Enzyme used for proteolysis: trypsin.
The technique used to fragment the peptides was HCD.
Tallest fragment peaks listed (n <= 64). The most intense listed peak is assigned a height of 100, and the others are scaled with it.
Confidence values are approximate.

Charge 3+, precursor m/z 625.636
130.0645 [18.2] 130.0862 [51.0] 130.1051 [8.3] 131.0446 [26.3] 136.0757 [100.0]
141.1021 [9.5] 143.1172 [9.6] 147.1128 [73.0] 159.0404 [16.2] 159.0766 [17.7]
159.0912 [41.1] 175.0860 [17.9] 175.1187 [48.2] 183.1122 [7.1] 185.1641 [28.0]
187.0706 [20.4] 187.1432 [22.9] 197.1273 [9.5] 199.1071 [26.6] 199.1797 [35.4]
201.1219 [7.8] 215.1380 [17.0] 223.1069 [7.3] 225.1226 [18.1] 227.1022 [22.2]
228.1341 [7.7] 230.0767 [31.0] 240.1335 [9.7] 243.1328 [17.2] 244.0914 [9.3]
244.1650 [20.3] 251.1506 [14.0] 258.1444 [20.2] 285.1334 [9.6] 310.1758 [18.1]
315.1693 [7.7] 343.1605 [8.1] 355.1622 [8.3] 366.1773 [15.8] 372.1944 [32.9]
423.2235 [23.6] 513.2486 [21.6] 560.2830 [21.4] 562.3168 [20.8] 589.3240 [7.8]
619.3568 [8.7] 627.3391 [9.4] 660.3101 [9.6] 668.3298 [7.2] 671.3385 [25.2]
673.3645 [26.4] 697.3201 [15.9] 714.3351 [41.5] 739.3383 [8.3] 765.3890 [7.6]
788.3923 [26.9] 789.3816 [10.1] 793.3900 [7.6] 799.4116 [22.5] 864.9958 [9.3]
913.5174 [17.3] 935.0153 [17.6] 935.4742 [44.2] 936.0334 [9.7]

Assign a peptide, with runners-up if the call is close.
(+43.01)-DAIKENPEFDLHFEK - 0.99

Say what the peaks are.
y_1-17: 130.0862
a_1: 131.0446
y_1: 147.1128
b_1: 159.0404
b_2: 230.0767
y_2-18: 258.1444
a_3: 315.1693
b_3: 343.1605
int DLH: 366.1773
y_3: 423.2235
int FDLH: 513.2486
y_4: 560.2830
y_5: 673.3645
b_6-17: 697.3201
b_6: 714.3351
int PEFDLH: 739.3383
y_6: 788.3923
b_7-18: 793.3900

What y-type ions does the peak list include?
y1, y3, y4, y5 and y6.

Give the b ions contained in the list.
b1, b2, b3 and b6.

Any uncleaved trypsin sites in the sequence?
1, C-terminal to K4.

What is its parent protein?
Exocyst complex component 1 (EXOC1, Q9NV70), residues 82 to 96.